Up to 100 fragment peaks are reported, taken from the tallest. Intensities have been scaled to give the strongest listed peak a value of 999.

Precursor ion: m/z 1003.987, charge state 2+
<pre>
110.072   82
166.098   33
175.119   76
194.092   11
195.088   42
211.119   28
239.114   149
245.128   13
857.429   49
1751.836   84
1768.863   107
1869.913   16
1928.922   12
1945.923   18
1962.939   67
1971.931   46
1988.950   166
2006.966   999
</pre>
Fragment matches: 175.119 y1+, 857.429 y6+, 1768.863 y13+, 1869.913 y14+, 239.114 b2+, 1751.836 y13-NH3+, 211.119 a2+, 2006.966 p+, 110.072 imm H
Rank 1: HTPFFSNYRPQFYFR
Estimated confidence: probable
Chemical formula: C98H127N25O22
Theoretical neutral mass: 2005.9588 Da
Share of listed intensity explained: 80%
Measured neutral mass: 2005.959 Da
Residues the ladder does not order: P3-R9, P10-F14

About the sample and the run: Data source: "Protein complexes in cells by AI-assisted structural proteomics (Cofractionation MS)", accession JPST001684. Organism: Bacillus subtilis subsp. subtilis str. 168. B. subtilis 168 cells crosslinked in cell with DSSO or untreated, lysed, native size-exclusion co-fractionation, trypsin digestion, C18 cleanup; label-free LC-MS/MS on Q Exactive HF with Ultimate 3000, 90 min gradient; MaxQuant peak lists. Sample conditions: strain: 168. Proteins were proteolysed with trypsin.